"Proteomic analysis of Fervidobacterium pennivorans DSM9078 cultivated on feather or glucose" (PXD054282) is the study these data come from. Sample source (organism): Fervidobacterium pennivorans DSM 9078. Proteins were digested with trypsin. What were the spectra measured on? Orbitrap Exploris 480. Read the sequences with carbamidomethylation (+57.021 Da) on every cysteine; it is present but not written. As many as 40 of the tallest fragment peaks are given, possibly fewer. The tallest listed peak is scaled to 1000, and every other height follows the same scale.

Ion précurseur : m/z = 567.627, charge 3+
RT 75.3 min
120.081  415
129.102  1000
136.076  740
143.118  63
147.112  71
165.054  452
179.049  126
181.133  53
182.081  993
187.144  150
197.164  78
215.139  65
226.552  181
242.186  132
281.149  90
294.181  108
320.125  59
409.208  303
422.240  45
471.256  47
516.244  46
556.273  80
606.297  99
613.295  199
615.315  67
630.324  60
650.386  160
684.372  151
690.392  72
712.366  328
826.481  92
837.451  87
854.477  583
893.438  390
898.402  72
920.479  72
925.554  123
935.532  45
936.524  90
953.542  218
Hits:
#1 RYANTYEIMLDAIK, probability 90%
Molecular formula: C76H121N19O23S | Monoisotopic mass: 1699.8603 Da | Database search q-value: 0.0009 | Source protein: 3-methyl-2-oxobutanoate hydroxymethyltransferase (panB, H9UEL1) | Protein positions: 231-244 | Organism: Fervidobacterium pennivorans | Neutral mass: 1699.859 Da
Assigned peaks:
120.081  415 "unknown"
129.102  1000 "y1-H2O"
136.076  740 "Y immonium"
143.118  63 "unknown"
147.112  71 "y1"
165.054  452 "unknown"
179.049  126 "unknown"
181.133  53 "unknown"
182.081  993 "unknown"
187.144  150 "unknown"
197.164  78 "unknown"
215.139  65 "unknown"
226.552  181 "unknown"
242.186  132 "y2-H2O"
281.149  90 "unknown"
294.181  108 "unknown"
320.125  59 "unknown"
409.208  303 "unknown"
422.240  45 "unknown"
471.256  47 "unknown"
516.244  46 "unknown"
556.273  80 "unknown"
606.297  99 "b5"
613.295  199 "unknown"
615.315  67 "unknown"
630.324  60 "unknown"
650.386  160 "unknown"
684.372  151 "unknown"
690.392  72 "y6"
712.366  328 "unknown"
826.481  92 "unknown"
837.451  87 "unknown"
854.477  583 "unknown"
893.438  390 "unknown"
898.402  72 "b7"
920.479  72 "unknown"
925.554  123 "unknown"
935.532  45 "unknown"
936.524  90 "unknown"
953.542  218 "unknown"